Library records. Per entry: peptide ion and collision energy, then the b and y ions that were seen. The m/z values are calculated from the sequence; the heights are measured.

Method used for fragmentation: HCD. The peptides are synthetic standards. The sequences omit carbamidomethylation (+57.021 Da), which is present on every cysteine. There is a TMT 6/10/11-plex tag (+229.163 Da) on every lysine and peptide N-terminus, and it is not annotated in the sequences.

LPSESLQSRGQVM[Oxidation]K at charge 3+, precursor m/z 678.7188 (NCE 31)
343.254 71 b1
376.276 6 y1
523.311 6 y2
614.348 10 b9^2
656.382 10 b4
689.887 10 y10^2
797.925 3 y12^2
807.460 6 y5
846.451 100 y13^2
856.498 6 b6
984.556 3 b7

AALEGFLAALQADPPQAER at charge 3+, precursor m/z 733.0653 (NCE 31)
175.119 4 y1
300.659 2 y5^2
304.162 1 y2
349.185 13 y6^2
375.199 3 y3
485.328 2 b3
600.310 5 y5
614.371 4 b4
671.393 13 b5
697.363 100 y6
812.390 9 y7
818.461 35 b6
883.427 10 y8
931.545 11 b7
1002.582 12 b8
1011.485 12 y9
1073.619 18 b9
1124.569 4 y10
1186.703 5 b10
1195.607 2 y11
1314.762 1 b11
1500.826 3 b13

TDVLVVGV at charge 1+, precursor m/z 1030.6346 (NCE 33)
331.218 6 b1
446.245 57 b2
545.313 54 b3
658.397 100 b4
757.466 90 b5
856.534 36 b6
913.556 8 b7

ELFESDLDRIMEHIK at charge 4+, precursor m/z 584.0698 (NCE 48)
313.713 7 y3^2
359.213 65 b1
376.276 100 y1
472.297 58 b2
489.360 52 y2
578.347 3 y7^2
619.365 21 b3
626.419 6 y3
667.843 14 b9^2
692.403 3 y9^2
724.385 3 b10^2
748.408 9 b4
755.461 2 y4
789.905 4 b11^2
793.432 2 y11^2
835.440 2 b5
854.427 5 b12^2
886.502 2 y5
950.467 10 b6
999.586 1 y6
1063.551 1 b7
1178.578 3 b8